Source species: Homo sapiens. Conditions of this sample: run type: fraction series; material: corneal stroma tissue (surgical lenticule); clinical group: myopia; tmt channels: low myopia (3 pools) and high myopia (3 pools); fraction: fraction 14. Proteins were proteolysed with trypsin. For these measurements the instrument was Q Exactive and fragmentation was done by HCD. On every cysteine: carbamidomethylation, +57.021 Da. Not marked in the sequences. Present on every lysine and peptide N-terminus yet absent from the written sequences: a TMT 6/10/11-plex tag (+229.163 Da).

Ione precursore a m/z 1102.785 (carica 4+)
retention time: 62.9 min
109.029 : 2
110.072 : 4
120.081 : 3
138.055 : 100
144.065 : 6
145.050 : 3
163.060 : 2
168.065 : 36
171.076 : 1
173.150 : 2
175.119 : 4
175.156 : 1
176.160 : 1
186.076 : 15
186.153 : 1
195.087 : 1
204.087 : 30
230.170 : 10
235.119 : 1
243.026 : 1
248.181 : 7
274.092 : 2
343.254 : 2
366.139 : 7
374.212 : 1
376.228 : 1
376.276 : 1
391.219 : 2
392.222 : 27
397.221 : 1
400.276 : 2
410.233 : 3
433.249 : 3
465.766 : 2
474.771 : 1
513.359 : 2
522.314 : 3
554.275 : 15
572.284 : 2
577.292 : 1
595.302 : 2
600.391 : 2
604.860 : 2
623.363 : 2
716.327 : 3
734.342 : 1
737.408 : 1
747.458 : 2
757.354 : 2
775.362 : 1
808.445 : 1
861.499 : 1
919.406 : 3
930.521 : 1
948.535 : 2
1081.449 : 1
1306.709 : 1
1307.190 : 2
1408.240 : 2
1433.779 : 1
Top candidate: LGLSFNSISAVDNGSLANTPHLR with an N-glycan of about 1794 Da, composition not settled, taking the precursor as the M+2 isotope peak - 0.90
Measured neutral mass: 4407.111 Da
Assigned peaks:
109.029 : 2 ?
110.072 : 4 imm(H)
120.081 : 3 imm(F)
138.055 : 100 HexNAc fragment
144.065 : 6 HexNAc fragment
145.050 : 3 ?
163.060 : 2 ?
168.065 : 36 HexNAc-2H2O
171.076 : 1 ?
173.150 : 2 ?
175.119 : 4 y1+
175.156 : 1 ?
176.160 : 1 ?
186.076 : 15 HexNAc-H2O
186.153 : 1 ?
195.087 : 1 ?
204.087 : 30 HexNAc
230.170 : 10 intact tag
235.119 : 1 int(PH)
243.026 : 1 ?
248.181 : 7 ?
274.092 : 2 ?
343.254 : 2 b1+
366.139 : 7 HexHexNAc
374.212 : 1 ?
376.228 : 1 ?
376.276 : 1 ?
391.219 : 2 ?
392.222 : 27 ?
397.221 : 1 ?
400.276 : 2 b2+
410.233 : 3 ?
433.249 : 3 ?
465.766 : 2 ?
474.771 : 1 ?
513.359 : 2 b3+
522.314 : 3 y4+
554.275 : 15 ?
572.284 : 2 ?
577.292 : 1 ?
595.302 : 2 ?
600.391 : 2 b4+
604.860 : 2 ?
623.363 : 2 y5+
716.327 : 3 ?
734.342 : 1 ?
737.408 : 1 y6+
747.458 : 2 b5+
757.354 : 2 ?
775.362 : 1 ?
808.445 : 1 y7+
861.499 : 1 b6+
919.406 : 3 ?
930.521 : 1 b7-H2O+
948.535 : 2 b7+
1081.449 : 1 ?
1306.709 : 1 Y0++
1307.190 : 2 ?
1408.240 : 2 Y1++
1433.779 : 1 b12+